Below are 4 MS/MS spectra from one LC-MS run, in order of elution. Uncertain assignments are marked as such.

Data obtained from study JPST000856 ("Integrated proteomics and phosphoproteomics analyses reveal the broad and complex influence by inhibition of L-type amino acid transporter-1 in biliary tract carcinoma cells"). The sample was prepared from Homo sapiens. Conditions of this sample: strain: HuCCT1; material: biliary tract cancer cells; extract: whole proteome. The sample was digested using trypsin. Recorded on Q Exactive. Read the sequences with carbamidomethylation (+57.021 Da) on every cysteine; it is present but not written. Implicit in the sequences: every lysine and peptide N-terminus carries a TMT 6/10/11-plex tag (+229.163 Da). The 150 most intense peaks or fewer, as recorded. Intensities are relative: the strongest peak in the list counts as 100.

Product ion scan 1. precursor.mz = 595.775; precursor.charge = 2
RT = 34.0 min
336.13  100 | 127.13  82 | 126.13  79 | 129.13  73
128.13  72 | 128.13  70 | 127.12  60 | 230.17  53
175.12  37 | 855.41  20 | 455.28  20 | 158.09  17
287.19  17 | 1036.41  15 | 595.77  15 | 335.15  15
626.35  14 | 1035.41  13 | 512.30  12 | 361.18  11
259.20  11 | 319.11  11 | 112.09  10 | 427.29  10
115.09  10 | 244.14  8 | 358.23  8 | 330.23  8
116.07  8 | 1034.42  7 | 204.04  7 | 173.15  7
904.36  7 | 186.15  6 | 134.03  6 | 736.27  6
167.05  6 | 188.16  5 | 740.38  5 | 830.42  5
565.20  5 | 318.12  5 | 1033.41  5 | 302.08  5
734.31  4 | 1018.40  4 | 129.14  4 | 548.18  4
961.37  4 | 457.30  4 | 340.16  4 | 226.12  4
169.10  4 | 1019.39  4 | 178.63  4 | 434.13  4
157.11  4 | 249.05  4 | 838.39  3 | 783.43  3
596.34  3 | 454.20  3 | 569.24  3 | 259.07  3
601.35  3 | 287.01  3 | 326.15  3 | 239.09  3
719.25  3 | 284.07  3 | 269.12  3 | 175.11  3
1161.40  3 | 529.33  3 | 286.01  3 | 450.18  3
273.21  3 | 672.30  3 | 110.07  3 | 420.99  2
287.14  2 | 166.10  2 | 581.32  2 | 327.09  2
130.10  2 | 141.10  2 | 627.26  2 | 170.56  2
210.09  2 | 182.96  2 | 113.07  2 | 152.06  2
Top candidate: GPAGNN(deam)DCR
Match confidence: 0.75
Could also be: GPAGNNDCR(cit) (prob. 0.15)
These differ only in where the modification sits.
Species: Homo sapiens
Assignments for the leading candidate: 112.09 (imm. R-NH3) | 126.13 (reporter) | 127.12 (reporter) | 127.13 (reporter) | 128.13 (reporter) | 128.13 (reporter) | 129.13 (reporter) | 129.14 (reporter) | 157.11 (y1-H2O) | 158.09 (y1-NH3) | 175.12 (y1) | 226.12 (int PAG) | 230.17 (cleaved tag) | 259.20 (a1) | 287.19 (b1) | 318.12 (y2-NH3) | 335.15 (y2) | 340.16 (int PAGN) | 427.29 (a3) | 450.18 (y3) | 455.28 (b3) | 512.30 (b4) | 548.18 (y4-NH3) | 565.20 (y4) | 595.77 (prec 2+) | 626.35 (b5) | 719.25 (y6-NH3) | 736.27 (y6) | 838.39 (b7-H2O) | 904.36 (y8)

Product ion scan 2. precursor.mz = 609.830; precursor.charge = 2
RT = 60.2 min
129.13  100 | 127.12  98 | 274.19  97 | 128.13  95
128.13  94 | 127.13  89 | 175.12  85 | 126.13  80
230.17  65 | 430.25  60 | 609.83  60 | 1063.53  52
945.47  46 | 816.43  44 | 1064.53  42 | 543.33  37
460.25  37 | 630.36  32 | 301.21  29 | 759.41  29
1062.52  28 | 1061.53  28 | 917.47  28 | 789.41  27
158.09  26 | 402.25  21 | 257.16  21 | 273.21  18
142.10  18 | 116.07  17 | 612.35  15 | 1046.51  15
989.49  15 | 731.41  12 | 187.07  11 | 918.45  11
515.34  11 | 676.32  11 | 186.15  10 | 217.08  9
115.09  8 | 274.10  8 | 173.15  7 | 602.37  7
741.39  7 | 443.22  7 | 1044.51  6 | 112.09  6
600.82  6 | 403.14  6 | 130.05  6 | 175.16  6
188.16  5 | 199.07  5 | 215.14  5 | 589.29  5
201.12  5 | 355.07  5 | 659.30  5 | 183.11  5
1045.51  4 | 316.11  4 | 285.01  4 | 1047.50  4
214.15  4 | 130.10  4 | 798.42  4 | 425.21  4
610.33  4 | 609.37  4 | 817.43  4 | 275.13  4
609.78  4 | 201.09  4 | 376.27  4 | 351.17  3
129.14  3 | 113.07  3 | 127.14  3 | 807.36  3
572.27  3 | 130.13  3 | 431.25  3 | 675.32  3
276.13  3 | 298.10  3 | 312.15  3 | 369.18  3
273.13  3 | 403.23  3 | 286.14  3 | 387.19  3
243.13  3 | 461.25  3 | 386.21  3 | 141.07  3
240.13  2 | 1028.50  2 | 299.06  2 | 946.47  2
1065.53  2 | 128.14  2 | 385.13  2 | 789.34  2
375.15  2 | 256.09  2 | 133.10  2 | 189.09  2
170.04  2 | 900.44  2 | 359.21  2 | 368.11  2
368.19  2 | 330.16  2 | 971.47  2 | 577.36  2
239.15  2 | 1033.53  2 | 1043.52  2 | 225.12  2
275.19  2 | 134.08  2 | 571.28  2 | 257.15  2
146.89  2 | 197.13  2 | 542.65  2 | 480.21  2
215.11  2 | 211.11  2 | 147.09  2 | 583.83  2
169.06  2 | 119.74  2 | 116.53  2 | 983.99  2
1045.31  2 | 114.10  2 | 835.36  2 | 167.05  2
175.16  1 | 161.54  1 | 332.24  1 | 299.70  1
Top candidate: AELSEGQ(deam)VR
Match confidence: 0.99
PTMs: deamidation on Q7
Calculated monoisotopic mass: 1217.6455 Da
Bonds covered: 8 of 8
Stretches of unproven order: none
Assignments: 112.09 (imm. R-NH3) | 126.13 (reporter) | 127.12 (reporter) | 127.13 (reporter) | 127.14 (reporter) | 128.13 (reporter) | 128.13 (reporter) | 128.14 (reporter) | 129.13 (reporter) | 129.14 (reporter) | 130.13 (reporter) | 158.09 (y1-NH3) | 169.06 (int EG-H2O) | 175.12 (y1) | 183.11 (int LS-H2O) | 187.07 (int EG) | 189.09 (int SE-CO) | 199.07 (int SE-H2O) | 201.12 (int LS) | 215.14 (int EL-CO) | 217.08 (int SE) | 225.12 (int EL-H2O) | 230.17 (cleaved tag) | 243.13 (int EL) | 256.09 (int SEG-H2O) | 257.16 (y2-NH3) | 273.21 (a1) | 274.10 (int SEG) | 274.19 (y2) | 275.19 (y2 M+1) | 286.14 (int GQ(deam)V) | 298.10 (int EGQ(deam)-H2O) | 301.21 (b1) | 312.15 (int ELS-H2O) | 316.11 (int EGQ(deam)) | 330.16 (int ELS) | 386.21 (y3-NH3) | 387.19 (int LSEG) | 402.25 (a2) | 403.14 (int SEGQ(deam)) | 403.23 (y3) | 430.25 (b2) | 431.25 (b2 M+1) | 443.22 (y4-NH3) | 460.25 (y4) | 461.25 (y4 M+1) | 515.34 (a3) | 543.33 (b3) | 571.28 (y5-H2O) | 572.27 (y5-NH3) | 589.29 (y5) | 600.82 (prec-H2O 2+) | 602.37 (a4) | 609.83 (prec 2+) | 610.33 (prec 2+ M+1) | 612.35 (b4-H2O) | 630.36 (b4) | 659.30 (y6-NH3) | 676.32 (y6) | 731.41 (a5) | 741.39 (b5-H2O) | 759.41 (b5) | 789.41 (y7) | 798.42 (b6-H2O) | 816.43 (b6) | 817.43 (b6 M+1) | 900.44 (y8-H2O) | 917.47 (a7) | 918.45 (y8) | 945.47 (b7) | 946.47 (b7 M+1)

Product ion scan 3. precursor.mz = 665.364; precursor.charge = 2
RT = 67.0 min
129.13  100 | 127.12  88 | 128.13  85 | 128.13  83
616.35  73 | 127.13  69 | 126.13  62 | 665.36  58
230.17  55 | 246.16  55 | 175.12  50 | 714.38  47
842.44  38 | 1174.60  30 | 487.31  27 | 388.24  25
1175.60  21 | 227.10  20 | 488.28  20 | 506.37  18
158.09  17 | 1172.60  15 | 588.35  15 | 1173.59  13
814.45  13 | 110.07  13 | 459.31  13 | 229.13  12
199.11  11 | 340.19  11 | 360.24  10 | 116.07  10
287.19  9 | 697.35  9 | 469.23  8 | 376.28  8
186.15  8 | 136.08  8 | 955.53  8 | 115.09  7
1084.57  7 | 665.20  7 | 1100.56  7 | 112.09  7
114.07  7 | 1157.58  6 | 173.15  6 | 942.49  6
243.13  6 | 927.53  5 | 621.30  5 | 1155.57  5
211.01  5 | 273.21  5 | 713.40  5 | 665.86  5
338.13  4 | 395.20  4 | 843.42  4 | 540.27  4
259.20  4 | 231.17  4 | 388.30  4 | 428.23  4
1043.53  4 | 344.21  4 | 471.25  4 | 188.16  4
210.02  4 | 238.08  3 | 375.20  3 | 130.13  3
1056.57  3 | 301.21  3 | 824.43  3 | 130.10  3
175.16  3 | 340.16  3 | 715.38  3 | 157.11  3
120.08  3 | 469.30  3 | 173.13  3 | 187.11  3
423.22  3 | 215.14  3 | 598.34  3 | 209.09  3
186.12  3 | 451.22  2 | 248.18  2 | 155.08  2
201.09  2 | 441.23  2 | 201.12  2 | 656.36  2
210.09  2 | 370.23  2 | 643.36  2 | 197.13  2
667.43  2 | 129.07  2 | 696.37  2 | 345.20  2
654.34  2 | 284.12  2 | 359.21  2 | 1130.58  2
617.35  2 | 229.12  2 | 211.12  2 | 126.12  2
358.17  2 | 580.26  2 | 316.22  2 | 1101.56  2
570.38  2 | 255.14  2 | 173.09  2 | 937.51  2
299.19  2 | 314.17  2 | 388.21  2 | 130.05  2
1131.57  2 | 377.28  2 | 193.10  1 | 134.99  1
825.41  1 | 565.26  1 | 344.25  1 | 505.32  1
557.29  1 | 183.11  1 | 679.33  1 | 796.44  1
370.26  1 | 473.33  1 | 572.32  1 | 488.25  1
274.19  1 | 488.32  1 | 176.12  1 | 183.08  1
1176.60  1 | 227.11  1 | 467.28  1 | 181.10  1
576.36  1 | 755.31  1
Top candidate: GTVEPQ(deam)LEAR
Match confidence: 0.99
PTMs: deamidation on Q6
Calculated monoisotopic mass: 1328.7139 Da
Bonds covered: 9 of 9
Species: Homo sapiens
Stretches of unproven order: none
Assignments: 112.09 (imm. R-NH3) | 126.12 (reporter) | 126.13 (reporter) | 127.12 (reporter) | 127.13 (reporter) | 128.13 (reporter) | 128.13 (reporter) | 129.13 (reporter) | 130.13 (reporter) | 157.11 (y1-H2O) | 158.09 (y1-NH3) | 173.09 (int EA-CO) | 173.13 (int TV-CO) | 175.12 (y1) | 176.12 (y1 M+1) | 183.08 (int EA-H2O) | 183.11 (int TV-H2O) | 199.11 (int EP-CO) | 201.09 (int EA) | 201.12 (int TV) | 209.09 (int EP-H2O) | 215.14 (int Q(deam)L-CO) | 227.10 (int EP) | 229.12 (int VE) | 229.13 (y2-NH3) | 230.17 (cleaved tag) | 231.17 (cleaved tag M+1) | 243.13 (int Q(deam)L) | 246.16 (y2) | 259.20 (a1) | 287.19 (b1) | 314.17 (int LEA) | 340.19 (int PQ(deam)L) | 358.17 (y3-NH3) | 360.24 (a2) | 370.23 (b2-H2O) | 375.20 (y3) | 388.24 (b2) | 459.31 (a3) | 469.23 (int EPQ(deam)L) | 469.30 (b3-H2O) | 471.25 (y4-NH3) | 487.31 (b3) | 488.28 (y4) | 540.27 (int PQ(deam)LEA) | 588.35 (a4) | 598.34 (b4-H2O) | 616.35 (b4) | 617.35 (b4 M+1) | 656.36 (prec-H2O 2+) | 665.36 (prec 2+) | 665.86 (prec 2+ M+1) | 696.37 (y6-H2O) | 697.35 (y6-NH3) | 713.40 (b5) | 714.38 (y6) | 715.38 (y6 M+1) | 814.45 (a6) | 824.43 (b6-H2O) | 842.44 (b6) | 843.42 (y7) | 927.53 (a7) | 937.51 (b7-H2O) | 942.49 (y8) | 955.53 (b7) | 1043.53 (y9) | 1056.57 (a8) | 1084.57 (b8)

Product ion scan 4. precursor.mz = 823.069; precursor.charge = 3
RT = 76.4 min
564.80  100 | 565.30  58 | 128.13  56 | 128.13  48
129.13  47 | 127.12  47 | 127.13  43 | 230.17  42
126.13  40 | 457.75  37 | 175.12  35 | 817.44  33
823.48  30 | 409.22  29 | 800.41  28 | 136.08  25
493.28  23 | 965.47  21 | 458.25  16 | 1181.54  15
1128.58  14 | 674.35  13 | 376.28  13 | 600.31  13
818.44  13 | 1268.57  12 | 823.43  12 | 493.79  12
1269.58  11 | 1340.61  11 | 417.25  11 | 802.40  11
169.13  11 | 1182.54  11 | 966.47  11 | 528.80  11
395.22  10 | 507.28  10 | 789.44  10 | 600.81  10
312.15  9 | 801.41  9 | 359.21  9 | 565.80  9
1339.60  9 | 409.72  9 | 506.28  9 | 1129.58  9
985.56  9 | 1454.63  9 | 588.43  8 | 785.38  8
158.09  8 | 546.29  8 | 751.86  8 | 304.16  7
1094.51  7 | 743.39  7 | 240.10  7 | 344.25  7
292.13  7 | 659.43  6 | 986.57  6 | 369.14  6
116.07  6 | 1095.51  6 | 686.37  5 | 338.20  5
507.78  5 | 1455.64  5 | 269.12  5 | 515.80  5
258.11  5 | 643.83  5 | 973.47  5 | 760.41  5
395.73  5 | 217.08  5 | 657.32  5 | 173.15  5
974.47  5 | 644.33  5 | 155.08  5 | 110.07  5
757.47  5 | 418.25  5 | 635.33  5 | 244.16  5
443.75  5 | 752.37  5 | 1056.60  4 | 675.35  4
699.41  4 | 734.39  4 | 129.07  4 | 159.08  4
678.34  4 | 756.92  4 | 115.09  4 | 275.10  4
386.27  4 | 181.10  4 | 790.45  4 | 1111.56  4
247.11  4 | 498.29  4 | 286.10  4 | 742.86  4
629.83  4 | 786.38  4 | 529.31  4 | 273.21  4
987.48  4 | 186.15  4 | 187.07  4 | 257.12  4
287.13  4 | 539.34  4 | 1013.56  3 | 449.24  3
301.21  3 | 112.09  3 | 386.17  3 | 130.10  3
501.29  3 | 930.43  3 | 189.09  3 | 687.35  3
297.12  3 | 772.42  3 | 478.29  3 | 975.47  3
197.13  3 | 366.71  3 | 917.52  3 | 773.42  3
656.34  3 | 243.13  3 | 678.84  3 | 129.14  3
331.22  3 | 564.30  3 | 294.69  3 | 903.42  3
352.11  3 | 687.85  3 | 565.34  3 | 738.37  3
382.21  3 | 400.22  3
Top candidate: RQ(deam)TSGGPVDASSEYQQELER
Match confidence: 0.98
PTMs: deamidation on Q2
Calculated monoisotopic mass: 2466.1826 Da
Bonds covered: 16 of 19
Species: Homo sapiens
Stretches of unproven order: Q2-G5
Assignments: 112.09 (imm. R-NH3) | 126.13 (reporter) | 127.12 (reporter) | 127.13 (reporter) | 128.13 (reporter) | 128.13 (reporter) | 129.13 (reporter) | 129.14 (reporter) | 136.08 (imm. Y) | 155.08 (int GP) | 158.09 (y1-NH3) | 159.08 (int AS) | 169.13 (int PV-CO) | 175.12 (y1) | 187.07 (int DA) | 189.09 (int TS) | 197.13 (int PV) | 217.08 (int SE) | 230.17 (cleaved tag) | 240.10 (int QE-H2O) | 243.13 (int EL) | 257.12 (int QQ) | 258.11 (int QE) | 287.13 (y2-NH3) | 292.13 (int YQ) | 304.16 (y2) | 312.15 (int PVD) | 386.17 (int QQE) | 386.27 (b1) | 400.22 (y3-NH3) | 409.22 (b6 2+) | 409.72 (b6 2+ M+1) | 417.25 (y3) | 418.25 (y3 M+1) | 449.24 (b7-NH3 2+) | 457.75 (b7 2+) | 458.25 (b7 2+ M+1) | 498.29 (b2-NH3) | 507.28 (b8 2+) | 507.78 (b8 2+ M+1) | 546.29 (y4) | 564.80 (b9 2+) | 565.30 (b9 2+ M+1) | 565.80 (b9 2+ M+2) | 600.31 (b10 2+) | 600.81 (b10 2+ M+1) | 643.83 (b11 2+) | 644.33 (b11 2+ M+1) | 656.34 (y5-H2O) | 657.32 (y5-NH3) | 674.35 (y5) | 675.35 (y5 M+1) | 678.34 (b12-H2O 2+) | 678.84 (b12-H2O 2+ M+1) | 686.37 (b4-NH3) | 687.35 (b12 2+) | 687.85 (b12 2+ M+1) | 742.86 (b13-H2O 2+) | 743.39 (b5-NH3) | 751.86 (b13 2+) | 752.37 (b13 2+ M+1) | 760.41 (b5) | 785.38 (y6-NH3) | 786.38 (y6-NH3 M+1) | 789.44 (a6) | 790.45 (a6 M+1) | 800.41 (b6-NH3) | 801.41 (b6-NH3 M+1) | 802.40 (y6) | 817.44 (b6) | 818.44 (b6 M+1) | 965.47 (y7) | 966.47 (y7 M+1) | 985.56 (a8) | 986.57 (a8 M+1) | 1013.56 (b8) | 1094.51 (y8) | 1095.51 (y8 M+1) | 1111.56 (b9-NH3) | 1128.58 (b9) | 1129.58 (b9 M+1) | 1181.54 (y9) | 1182.54 (y9 M+1) | 1268.57 (y10) | 1269.58 (y10 M+1) | 1339.60 (y11) | 1340.61 (y11 M+1) | 1454.63 (y12) | 1455.64 (y12 M+1)